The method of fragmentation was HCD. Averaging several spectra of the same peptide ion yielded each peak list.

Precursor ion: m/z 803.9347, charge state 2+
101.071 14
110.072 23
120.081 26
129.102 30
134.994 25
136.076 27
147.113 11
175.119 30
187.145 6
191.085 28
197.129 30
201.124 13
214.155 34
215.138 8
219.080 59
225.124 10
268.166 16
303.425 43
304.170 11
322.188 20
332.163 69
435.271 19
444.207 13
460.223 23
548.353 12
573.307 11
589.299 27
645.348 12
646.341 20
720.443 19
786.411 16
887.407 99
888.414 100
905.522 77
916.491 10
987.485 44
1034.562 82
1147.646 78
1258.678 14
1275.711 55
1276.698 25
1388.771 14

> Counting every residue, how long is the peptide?
It contains 14 residues.

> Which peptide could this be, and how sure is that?
#1 M(ox)ALQLEGQTALLFR	0.99

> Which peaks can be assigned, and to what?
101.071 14 immonium Q
110.072 23 unassigned
120.081 26 immonium F
129.102 30 unassigned
134.994 25 unassigned
136.076 27 unassigned
147.113 11 unassigned
175.119 30 y1
187.145 6 unassigned
191.085 28 a2
197.129 30 unassigned
201.124 13 unassigned
214.155 34 unassigned
215.138 8 unassigned
219.080 59 b2
225.124 10 unassigned
268.166 16 b3-CH4SO
303.425 43 unassigned
304.170 11 a3
322.188 20 y2
332.163 69 b3
435.271 19 y3
444.207 13 unassigned
460.223 23 b4
548.353 12 y4
573.307 11 b5
589.299 27 unassigned
645.348 12 unassigned
646.341 20 unassigned
720.443 19 y6
786.411 16 unassigned
887.407 99 unassigned
888.414 100 unassigned
905.522 77 y8
916.491 10 unassigned
987.485 44 unassigned
1034.562 82 y9
1147.646 78 y10
1258.678 14 y11-NH3
1275.711 55 y11
1276.698 25 y11 M+1
1388.771 14 unassigned

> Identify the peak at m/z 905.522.
That peak, m/z 905.522, is y8: the last 8 residues (GQTALLFR), charge 1+.